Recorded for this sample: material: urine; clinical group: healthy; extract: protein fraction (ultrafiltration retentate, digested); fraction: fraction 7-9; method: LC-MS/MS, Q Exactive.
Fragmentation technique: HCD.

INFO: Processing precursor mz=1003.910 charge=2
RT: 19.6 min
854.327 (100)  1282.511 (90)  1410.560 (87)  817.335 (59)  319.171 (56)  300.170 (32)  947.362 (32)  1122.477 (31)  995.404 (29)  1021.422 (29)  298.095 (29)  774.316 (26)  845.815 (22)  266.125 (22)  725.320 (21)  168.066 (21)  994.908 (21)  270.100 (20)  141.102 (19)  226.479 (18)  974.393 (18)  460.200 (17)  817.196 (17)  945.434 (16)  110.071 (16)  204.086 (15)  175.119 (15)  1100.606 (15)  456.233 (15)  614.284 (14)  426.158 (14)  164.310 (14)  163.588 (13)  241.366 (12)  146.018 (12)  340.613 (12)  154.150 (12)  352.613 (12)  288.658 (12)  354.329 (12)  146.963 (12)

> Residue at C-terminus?
Residue: arginine (R).

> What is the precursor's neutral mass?
The expression (m/z − 1.00728) × 2 evaluates to 2005.805 Da.

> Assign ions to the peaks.
| m/z | ion |
|---|---|
| 110.071 | imm. H |
| 175.119 | y1 |
| 266.125 | int HQ |
| 270.100 | int C[Carbamidomethyl]H-CO |
| 298.095 | int C[Carbamidomethyl]H |
| 300.170 | b2 |
| 319.171 | y3 |
| 426.158 | int C[Carbamidomethyl]HQ |
| 456.233 | y4 |
| 460.200 | b3 |
| 725.320 | b5 |
| 774.316 | y14++ |
| 817.335 | y8 |
| 845.815 | y15-NH3++ |
| 854.327 | y15++ |
| 947.362 | y16++ |
| 994.908 | precursor-H2O++ |
| 995.404 | precursor-NH3++ |
| 1021.422 | y10 |
| 1122.477 | y11 |
| 1282.511 | y12 |
| 1410.560 | y13 |

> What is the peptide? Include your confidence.
IWC[Carbamidomethyl]HQC[Carbamidomethyl]TGFGGC[Carbamidomethyl]SHGSR
Posterior probability: 99%

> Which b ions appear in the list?
b2, b3 and b5.

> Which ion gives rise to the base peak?
The peak at m/z 854.327 is y15++: the last 15 residues (CHQCTGFGGCSHGSR), charge 2+.

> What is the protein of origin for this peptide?
Secreted Ly-6/uPAR domain-containing protein 2 (SLURP2, P0DP57), residues 23 to 39.